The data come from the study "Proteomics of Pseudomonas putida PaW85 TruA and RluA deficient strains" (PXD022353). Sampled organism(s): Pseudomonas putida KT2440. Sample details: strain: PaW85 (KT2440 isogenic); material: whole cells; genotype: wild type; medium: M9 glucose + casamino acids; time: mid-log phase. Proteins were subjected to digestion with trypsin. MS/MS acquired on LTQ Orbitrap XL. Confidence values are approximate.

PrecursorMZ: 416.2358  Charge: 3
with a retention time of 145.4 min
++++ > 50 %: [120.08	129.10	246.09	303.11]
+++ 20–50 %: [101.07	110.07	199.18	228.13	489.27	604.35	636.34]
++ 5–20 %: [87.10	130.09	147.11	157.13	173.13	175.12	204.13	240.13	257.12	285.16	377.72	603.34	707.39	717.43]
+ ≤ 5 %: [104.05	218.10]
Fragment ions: [(175.12, "y1 +R"), (489.27, "y4 +SQV"), (636.34, "y5 +F"), (707.39, "y6 +A"), (285.16, "b4"), (129.10, "a2"), (228.13, "QV internal"), (257.12, "GGAA internal"), (101.07, "Imm-Q"), (120.08, "Imm-F")]
Top candidate: VGGAALAAFSQVR (0.90)
Modified residues: none | Molecular formula: C55H91N17O16 | Theoretical neutral mass: 1245.6830 Da | Explained intensity: 51% | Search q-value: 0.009 | Taxon: Pseudomonas putida | Observed mass: 1245.686 Da